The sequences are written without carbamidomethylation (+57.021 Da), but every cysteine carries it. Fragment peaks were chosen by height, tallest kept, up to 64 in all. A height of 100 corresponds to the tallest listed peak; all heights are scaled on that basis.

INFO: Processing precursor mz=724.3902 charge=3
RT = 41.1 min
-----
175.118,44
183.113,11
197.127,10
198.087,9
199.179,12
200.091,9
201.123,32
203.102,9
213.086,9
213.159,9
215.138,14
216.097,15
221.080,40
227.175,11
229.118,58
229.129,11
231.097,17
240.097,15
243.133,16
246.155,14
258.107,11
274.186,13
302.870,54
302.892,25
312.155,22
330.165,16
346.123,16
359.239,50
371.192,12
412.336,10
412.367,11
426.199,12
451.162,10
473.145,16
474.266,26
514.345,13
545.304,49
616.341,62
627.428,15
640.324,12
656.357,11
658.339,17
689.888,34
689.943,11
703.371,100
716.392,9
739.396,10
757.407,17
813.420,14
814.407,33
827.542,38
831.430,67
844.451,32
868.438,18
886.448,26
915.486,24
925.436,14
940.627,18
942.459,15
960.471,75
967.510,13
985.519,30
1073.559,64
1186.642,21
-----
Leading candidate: VETLSQVEVILQ[+0.9840]QSAADIAR
Chance of being right: 99%
Modified residues: deamidation on Q12
Calculated monoisotopic mass: 2170.1481 Da
Error: +0.3 ppm
Matched intensity: 70%
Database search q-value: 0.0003
Source protein: Laminin subunit beta-1 (Lamb1, P02469)
Taxon: Mus musculus
Observed mass: 2170.149 Da
Residues whose order the peaks leave open: V1-E2, L4-Q6
Peak assignments: 175.118 [y1], 197.127 [TL-H2O internal], 198.087 [SQ-H2O internal], 199.179 [IL-CO internal], 201.123 [a2], 203.102 [ET-CO internal], 213.086 [ET-H2O internal], 213.159 [VI internal], 215.138 [TL internal], 216.097 [SQ internal], 227.175 [IL internal], 229.118 [b2], 229.129 [y2-NH3], 231.097 [ET internal], 243.133 [LQ[+0.9840] internal], 246.155 [y2], 258.107 [Q[+0.9840]Q internal], 312.155 [b3-H2O], 330.165 [b3], 359.239 [y3], 371.192 [LQ[+0.9840]Q internal], 474.266 [y4], 545.304 [y5], 616.341 [y6], 640.324 [b6-H2O], 658.339 [b6], 703.371 [y7], 739.396 [b7-H2O], 757.407 [b7], 813.420 [y8-H2O], 814.407 [y8-NH3], 831.430 [y8], 868.438 [b8-H2O], 886.448 [b8], 942.459 [y9-H2O], 960.471 [y9], 967.510 [b9-H2O], 985.519 [b9], 1073.559 [y10], 1186.642 [y11]

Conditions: This one is from Mus musculus. Peptides were generated by digestion with trypsin. Which instrument and fragmentation? Q Exactive and HCD.